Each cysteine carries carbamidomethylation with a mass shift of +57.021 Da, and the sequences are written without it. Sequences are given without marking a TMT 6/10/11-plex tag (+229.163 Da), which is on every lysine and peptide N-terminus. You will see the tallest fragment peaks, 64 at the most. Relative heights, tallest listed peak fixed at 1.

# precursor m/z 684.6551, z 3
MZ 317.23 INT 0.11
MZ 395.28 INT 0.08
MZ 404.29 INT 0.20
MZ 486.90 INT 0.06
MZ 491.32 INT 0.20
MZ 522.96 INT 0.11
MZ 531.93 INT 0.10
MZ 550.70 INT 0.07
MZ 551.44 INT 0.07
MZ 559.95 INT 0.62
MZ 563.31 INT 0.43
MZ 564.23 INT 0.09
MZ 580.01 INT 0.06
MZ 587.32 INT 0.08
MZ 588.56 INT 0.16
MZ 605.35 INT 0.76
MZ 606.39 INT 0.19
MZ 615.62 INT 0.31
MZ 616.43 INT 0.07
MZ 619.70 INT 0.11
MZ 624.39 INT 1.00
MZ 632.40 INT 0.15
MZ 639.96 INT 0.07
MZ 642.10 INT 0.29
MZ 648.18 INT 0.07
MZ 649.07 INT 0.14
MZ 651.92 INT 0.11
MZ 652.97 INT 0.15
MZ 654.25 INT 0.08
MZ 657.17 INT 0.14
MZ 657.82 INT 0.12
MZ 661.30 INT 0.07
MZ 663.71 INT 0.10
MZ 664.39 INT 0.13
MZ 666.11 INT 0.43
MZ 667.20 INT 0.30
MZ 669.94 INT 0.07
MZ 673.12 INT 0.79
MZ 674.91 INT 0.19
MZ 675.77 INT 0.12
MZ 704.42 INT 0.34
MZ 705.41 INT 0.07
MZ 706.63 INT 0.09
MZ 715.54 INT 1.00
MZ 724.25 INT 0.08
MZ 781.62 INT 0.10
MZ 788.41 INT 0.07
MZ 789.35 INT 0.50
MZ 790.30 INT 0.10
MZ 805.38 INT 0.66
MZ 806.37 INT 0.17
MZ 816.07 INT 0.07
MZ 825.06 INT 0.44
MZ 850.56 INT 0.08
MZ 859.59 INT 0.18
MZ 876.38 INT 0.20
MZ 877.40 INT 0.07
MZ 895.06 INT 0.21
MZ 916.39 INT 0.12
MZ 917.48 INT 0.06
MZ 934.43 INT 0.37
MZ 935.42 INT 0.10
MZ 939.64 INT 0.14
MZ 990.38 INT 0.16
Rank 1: M[Oxidation]ADPESNQETVNSSAAR [near certain]
Mods: oxidation on M1 | Molecular formula: C78[13C]4H135N24[15N]O34S | Theoretical neutral mass: 2050.9429 Da | Precursor mass error: +0.3 ppm | Intensity explained: 67% | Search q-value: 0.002 | Observed mass: 2050.943 Da | Residues the ladder does not order: M1-D3, P4-E5
Explained peaks: 317.23 [y3]; 404.29 [y4]; 491.32 [y5]; 522.96 [y10-H2O(2+)]; 531.93 [y10(2+)]; 550.70 [b8-H2O(2+)]; 559.95 [b8(2+)]; 563.31 [b3]; 564.23 [b3 13C]; 587.32 [y6-H2O]; 605.35 [y6]; 606.39 [y6 13C]; 624.39 [b9(2+)]; 632.40 [y12(2+)]; 674.91 [b10(2+)]; 704.42 [y7]; 705.41 [y7 13C]; 715.54 [b11-H2O(2+)]; 781.62 [b12(2+)]; 788.41 [y8-NH3]; 789.35 [b5]; 790.30 [b5 13C]; 805.38 [y8]; 806.37 [y8 13C]; 816.07 [b13-H2O(2+)]; 825.06 [b13(2+)]; 859.59 [b14-H2O(2+)]; 876.38 [b6]; 877.40 [b6 13C]; 895.06 [b15-H2O(2+)]; 934.43 [y9]; 935.42 [y9 13C]; 939.64 [b16(2+)]; 990.38 [b7]

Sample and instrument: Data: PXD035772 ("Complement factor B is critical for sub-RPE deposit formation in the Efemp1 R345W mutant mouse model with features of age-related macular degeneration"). Organism: Mus musculus. The sample was digested using trypsin. Acquisition: CID on Orbitrap Fusion Lumos. MS2 resolution: low (0.5 m/z tolerance).